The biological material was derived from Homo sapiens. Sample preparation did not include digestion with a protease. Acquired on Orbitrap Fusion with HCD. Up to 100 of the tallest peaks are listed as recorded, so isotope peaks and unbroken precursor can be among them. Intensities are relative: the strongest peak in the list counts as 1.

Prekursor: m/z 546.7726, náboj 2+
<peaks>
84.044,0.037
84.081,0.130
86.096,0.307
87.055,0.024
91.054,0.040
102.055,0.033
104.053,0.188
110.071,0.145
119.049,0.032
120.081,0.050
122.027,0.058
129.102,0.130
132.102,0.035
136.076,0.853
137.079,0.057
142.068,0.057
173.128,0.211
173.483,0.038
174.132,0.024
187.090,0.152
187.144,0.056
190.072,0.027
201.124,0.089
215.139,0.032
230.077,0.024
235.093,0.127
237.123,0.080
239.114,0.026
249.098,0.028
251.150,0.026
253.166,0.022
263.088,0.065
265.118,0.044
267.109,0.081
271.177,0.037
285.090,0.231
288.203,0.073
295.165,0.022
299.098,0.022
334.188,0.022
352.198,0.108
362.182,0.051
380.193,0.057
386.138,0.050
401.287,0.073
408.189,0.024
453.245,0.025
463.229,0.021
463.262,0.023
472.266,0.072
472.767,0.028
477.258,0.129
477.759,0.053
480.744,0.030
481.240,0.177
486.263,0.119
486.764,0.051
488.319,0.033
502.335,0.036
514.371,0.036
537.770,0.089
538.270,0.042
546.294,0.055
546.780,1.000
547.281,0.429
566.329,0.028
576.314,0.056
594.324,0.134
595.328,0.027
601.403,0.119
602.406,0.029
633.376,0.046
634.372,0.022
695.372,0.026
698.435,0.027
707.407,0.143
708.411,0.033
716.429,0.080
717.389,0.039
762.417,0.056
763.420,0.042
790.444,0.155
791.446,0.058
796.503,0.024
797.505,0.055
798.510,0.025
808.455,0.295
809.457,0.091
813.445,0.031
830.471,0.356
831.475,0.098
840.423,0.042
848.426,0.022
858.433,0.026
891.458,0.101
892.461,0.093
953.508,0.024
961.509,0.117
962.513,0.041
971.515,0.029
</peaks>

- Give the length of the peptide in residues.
  Length: 9 residues.

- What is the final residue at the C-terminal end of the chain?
  That is cysteine (C).

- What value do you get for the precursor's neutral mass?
  M = (m/z − 1.00728) × 2 = 1091.531 Da.

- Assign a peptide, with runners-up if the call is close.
  TLHELLTYC, 99%

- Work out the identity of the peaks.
  122.027 y1; 285.090 y2; 386.138 y3; 215.139 b2; 352.198 b3; 481.240 b4; 594.324 b5; 707.407 b6; 808.455 b7; 971.515 b8; 486.263 b8 2+; 334.188 b3-H2O; 463.229 b4-H2O; 576.314 b5-H2O; 790.444 b7-H2O; 953.508 b8-H2O; 477.258 b8-H2O 2+; 187.144 a2; 453.245 a4; 566.329 a5; 537.770 prec-H2O 2+; 237.123 internal TY-CO; 239.114 internal HE-CO; 249.098 internal HE-H2O; 251.150 internal LH; 265.118 internal TY; 267.109 internal HE; 362.182 internal LHE-H2O; 380.193 internal LHE; 84.044 Imm-E-H2O; 86.096 Imm-L/I; 102.055 Imm-E; 110.071 Imm-H; 136.076 Imm-Y; 137.079 Imm-Y isotope; 477.759 b8-H2O 2+ isotope; 486.764 b8 2+ isotope; 538.270 prec-H2O 2+ isotope; 595.328 b5 isotope; 708.411 b6 isotope; 791.446 b7-H2O isotope; 809.457 b7 isotope
Another precursor seems to contribute: MMNDSILRL, charge 2, m/z 546.78; its peaks: 132.102 y1; 263.088 b2; 288.203 y2; 401.287 y3; 514.371 y4; 601.403 y5; 716.429 y6; 830.471 y7; 961.509 y8